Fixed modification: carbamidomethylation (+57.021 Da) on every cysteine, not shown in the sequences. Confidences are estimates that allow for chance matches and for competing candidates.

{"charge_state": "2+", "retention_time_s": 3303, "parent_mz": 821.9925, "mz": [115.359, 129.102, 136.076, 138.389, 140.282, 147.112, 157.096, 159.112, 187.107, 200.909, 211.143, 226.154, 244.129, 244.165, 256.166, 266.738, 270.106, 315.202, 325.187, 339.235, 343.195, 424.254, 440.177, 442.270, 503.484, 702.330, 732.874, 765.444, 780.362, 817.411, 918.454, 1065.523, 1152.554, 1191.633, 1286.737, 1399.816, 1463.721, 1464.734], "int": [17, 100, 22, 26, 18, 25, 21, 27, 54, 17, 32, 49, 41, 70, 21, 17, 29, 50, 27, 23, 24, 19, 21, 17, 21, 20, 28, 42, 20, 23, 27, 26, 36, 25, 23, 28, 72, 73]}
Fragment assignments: 147.112 -> y1, 244.165 -> y2, 765.444 -> y13++, 211.143 -> b2, 339.235 -> b3, 1286.737 -> b11, 1399.816 -> b12, 129.102 -> y1-H2O, 226.154 -> y2-H2O
ID: IPKLETLDFTKLPK
ID confidence: very likely, 90%
PTMs: none | Monoisotopic mass: 1641.9705 Da | Error: -0.1 ppm | Bonds covered: 6 of 13 | Source protein: Alcohol dehydrogenase-like N-terminal domain-containing protein (ASPBRDRAFT_45633, A0A1L9UCB3) | Taxon: Aspergillus brasiliensis | Observed mass: 1641.970 Da | Residues the ladder does not order: L4-K11
Further peaks fit a co-eluting peptide: SVGVVVGPDSTPTLSFTSGSEGRPK, 3+, precursor 821.09. Ions: 187.107 -> b2, 244.129 -> b3, 343.195 -> b4, 817.411 -> y8, 1065.523 -> y10, 1152.554 -> y11

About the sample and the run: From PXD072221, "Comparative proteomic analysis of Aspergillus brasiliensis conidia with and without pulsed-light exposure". Sample origin: Aspergillus brasiliensis CBS 101740. Sample details: strain: CBS 101740; material: conidia; treatment: untreated control; dose: 0 J/cm2. Digestion protease: trypsin. Analysis was carried out on Q Exactive HF.